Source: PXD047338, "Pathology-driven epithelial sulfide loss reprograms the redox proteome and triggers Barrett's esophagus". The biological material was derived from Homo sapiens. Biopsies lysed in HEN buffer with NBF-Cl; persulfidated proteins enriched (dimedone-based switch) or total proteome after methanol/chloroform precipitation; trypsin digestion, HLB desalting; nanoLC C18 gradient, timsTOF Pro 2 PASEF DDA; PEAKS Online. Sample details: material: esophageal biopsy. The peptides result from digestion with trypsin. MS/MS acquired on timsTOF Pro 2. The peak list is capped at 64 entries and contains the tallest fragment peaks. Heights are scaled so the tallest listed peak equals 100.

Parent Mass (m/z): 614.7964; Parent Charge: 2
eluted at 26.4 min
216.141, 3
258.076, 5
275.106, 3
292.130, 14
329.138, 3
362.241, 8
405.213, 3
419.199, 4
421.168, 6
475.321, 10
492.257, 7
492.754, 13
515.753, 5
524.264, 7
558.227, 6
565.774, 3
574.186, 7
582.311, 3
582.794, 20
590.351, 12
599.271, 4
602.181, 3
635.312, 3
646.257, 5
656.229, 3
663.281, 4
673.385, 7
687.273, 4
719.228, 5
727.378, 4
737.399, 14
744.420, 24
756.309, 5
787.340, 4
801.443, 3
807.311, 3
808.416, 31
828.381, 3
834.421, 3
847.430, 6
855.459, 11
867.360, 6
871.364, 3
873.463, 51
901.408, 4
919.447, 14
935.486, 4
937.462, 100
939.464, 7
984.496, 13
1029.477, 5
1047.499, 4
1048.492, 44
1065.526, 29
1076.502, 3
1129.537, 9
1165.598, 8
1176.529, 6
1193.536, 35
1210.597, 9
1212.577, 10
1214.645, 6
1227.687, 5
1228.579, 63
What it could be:
- YQEAM[Oxidation]DISKK 99%
Precursor error: -1.9 ppm; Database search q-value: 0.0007; Protein match: 14-3-3 protein sigma (SFN, P31947); Position in protein: 151-160; Species: Homo sapiens
What each peak is:
937.462: y8
873.463: y8-CH4SO
1048.492: y9-NH3
808.416: y7
1065.526: y9
919.447: y8-H2O
292.130: b2
737.399: y6
590.351: y5
475.321: y4
362.241: y3
673.385: y6-CH4SO
524.264: y9-H2O++
421.168: b3
867.360: b7
1047.499: y9-H2O
275.106: b2-NH3